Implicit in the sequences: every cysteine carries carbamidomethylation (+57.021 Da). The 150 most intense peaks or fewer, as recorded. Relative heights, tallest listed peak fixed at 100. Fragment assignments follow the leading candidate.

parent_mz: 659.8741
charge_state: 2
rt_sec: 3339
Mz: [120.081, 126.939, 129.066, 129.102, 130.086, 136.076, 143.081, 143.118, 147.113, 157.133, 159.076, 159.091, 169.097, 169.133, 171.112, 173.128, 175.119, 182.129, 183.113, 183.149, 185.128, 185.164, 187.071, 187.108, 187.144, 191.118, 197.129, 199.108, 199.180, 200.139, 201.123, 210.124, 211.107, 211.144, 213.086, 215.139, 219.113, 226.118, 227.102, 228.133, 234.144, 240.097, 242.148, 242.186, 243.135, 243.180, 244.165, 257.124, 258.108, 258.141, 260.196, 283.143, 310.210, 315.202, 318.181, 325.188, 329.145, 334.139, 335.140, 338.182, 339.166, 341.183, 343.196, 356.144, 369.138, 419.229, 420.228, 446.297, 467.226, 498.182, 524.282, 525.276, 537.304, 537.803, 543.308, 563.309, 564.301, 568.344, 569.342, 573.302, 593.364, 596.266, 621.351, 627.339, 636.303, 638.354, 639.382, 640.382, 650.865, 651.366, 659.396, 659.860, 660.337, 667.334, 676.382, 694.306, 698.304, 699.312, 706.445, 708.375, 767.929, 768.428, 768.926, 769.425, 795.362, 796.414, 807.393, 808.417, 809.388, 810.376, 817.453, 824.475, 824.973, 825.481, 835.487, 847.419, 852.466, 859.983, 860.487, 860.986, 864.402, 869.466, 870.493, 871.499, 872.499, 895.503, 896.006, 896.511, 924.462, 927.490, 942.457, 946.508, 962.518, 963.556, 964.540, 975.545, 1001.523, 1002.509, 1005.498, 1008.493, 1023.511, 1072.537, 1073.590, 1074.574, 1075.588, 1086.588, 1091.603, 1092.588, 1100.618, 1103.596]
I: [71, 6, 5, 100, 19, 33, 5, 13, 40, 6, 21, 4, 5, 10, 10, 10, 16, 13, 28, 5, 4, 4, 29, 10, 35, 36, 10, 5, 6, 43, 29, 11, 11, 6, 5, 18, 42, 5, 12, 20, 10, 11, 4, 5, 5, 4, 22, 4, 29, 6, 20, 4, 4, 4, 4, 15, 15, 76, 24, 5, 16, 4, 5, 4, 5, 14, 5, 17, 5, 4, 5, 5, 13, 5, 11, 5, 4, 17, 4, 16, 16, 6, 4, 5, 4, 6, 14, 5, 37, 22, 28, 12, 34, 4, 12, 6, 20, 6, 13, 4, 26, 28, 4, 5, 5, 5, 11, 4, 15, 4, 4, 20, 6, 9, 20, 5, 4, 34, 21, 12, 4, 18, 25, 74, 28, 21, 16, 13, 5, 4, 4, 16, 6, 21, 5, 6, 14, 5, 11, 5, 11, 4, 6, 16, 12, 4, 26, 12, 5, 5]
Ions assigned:
- 147.113: y1 +K
- 260.196: y2 +L
- 446.297: y4 +SV
- 593.364: y5 +F
- 706.445: y6 +L
- 835.487: y7 +E
- 963.556: y8 +Q
- 1091.603: y9 +Q
- 228.133: b2 +QV
- 129.102: y1-H2O
- 130.086: y1-NH3
- 242.186: y2-H2O
- 946.508: y8-NH3
- 1073.590: y9-H2O
- 1074.574: y9-NH3
- 537.304: y9-H2O^2
- 210.124: b2-H2O
- 211.107: b2-NH3
- 338.182: b3-H2O
- 339.166: b3-NH3
- 467.226: b4-NH3
- 596.266: b5-NH3
- 708.375: b6-H2O
- 942.457: b8-H2O
- 200.139: a2
- 650.865: prec-H2O^2
- 120.081: imm F
- 537.803: y9-H2O^2 13C
- 651.366: prec-H2O^2 13C
ID: QVQQELFSVLK
Chance of being right: 99%
Modifications: none
Calculated monoisotopic mass: 1317.7293 Da
Precursor error: +3.3 ppm
Share of listed intensity explained: 29%
Bonds covered: 8 of 10
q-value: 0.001
From protein: F-actin-capping protein subunit beta (CAPZB, A0A2B4RPB8)
Protein positions: 258-268
Organism: Stylophora pistillata
Stretches of unproven order: Q1-V2, S8-V9

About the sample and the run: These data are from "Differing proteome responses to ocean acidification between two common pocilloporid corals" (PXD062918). Sample origin: Stylophora pistillata. Recorded for this sample: material: whole body tissue; treatment: seawater pCO2 ~940 ppm; time: 62 days; medium: seawater at 28 C; method: Q Exactive HF, label-free. Enzymatic digestion was performed using trypsin. Fragmentation by HCD.